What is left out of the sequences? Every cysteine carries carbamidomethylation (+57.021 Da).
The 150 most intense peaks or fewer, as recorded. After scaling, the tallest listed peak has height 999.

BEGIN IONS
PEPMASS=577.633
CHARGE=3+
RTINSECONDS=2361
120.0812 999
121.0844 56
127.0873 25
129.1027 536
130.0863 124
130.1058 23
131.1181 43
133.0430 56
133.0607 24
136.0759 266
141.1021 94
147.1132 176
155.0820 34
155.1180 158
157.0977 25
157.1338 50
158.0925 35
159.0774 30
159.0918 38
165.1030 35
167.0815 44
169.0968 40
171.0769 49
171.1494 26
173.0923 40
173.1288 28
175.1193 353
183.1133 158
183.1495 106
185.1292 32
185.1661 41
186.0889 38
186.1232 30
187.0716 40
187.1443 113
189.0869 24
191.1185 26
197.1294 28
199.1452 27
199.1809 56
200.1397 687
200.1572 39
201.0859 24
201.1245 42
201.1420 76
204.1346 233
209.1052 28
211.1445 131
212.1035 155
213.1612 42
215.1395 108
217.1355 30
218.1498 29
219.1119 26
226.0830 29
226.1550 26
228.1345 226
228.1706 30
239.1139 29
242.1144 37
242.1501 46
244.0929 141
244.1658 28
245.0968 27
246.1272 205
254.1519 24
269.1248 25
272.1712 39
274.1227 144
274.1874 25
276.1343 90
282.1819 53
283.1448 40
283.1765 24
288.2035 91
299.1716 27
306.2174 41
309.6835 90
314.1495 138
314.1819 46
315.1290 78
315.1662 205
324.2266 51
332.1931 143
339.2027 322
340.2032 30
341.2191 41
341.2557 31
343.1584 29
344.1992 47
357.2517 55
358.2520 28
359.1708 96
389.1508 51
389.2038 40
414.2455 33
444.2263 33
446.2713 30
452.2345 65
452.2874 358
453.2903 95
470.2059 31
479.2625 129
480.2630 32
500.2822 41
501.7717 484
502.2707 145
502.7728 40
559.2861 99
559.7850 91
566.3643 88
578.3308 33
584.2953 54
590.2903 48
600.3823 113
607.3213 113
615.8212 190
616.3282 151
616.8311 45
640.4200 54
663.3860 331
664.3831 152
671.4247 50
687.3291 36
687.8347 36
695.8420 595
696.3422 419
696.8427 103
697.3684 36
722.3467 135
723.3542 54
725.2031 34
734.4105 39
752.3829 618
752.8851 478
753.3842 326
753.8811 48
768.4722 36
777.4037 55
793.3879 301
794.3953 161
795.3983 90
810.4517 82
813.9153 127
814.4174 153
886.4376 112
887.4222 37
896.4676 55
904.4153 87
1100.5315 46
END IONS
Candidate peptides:
#1 NLLCLDVSENRLER, probability 99%
Modifications: only the fixed ones | Share of listed intensity explained: 35% | Bond coverage: 8 of 13 | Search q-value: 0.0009 | Source protein: Leucine-rich repeat-containing protein 1 (Lrrc1, Q80VQ1) | Position in protein: 221-234 | Protein's organism: Mus musculus | Stretches of unproven order: N1-L2, S8-E9, N10-E13
Ion assignments: imm C(cam) 133.0430; y(1)-NH3 158.0925; y(1) 175.1193; a(2) 200.1397; b(2) 228.1345; b(3) 341.2191; y(5)++ 344.1992; internal CLD 389.1508; y(7)++ 452.2345; y(8)++ 501.7717; y(8)++ 13C 502.2707; y(8)++ 13C2 502.7728; y(9)++ 559.2861; y(9)++ 13C 559.7850; y(10)++ 615.8212; y(10)++ 13C 616.3282; y(10)++ 13C2 616.8311; y(11)-NH3++ 687.3291; y(11)-NH3++ 13C 687.8347; y(11)++ 695.8420; y(11)++ 13C 696.3422; y(11)++ 13C2 696.8427; y(12)++ 752.3829; y(12)++ 13C 752.8851; y(12)++ 13C2 753.3842; y(12)++ 13C3 753.8811; y(7)-NH3 886.4376; y(9)-NH3 1100.5315

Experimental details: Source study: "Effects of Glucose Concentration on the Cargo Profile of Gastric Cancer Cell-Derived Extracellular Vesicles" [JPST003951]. In terms of species, the sample is from Mus musculus. The study asks how glucose availability shapes the cargo of extracellular vesicles released by gastric cancer cells. GAN-KP mouse gastric cancer cells were cultured in normal glucose, high glucose or long-term high glucose (a model of chronic diabetes), and EVs from the conditioned media were profiled by proteomics and transcriptomics. Conditions of this sample: strain: GAN-KP gastric cancer cells; material: extracellular vesicles from conditioned medium. Peptides were generated by digestion with trypsin. MS/MS acquired on Q Exactive.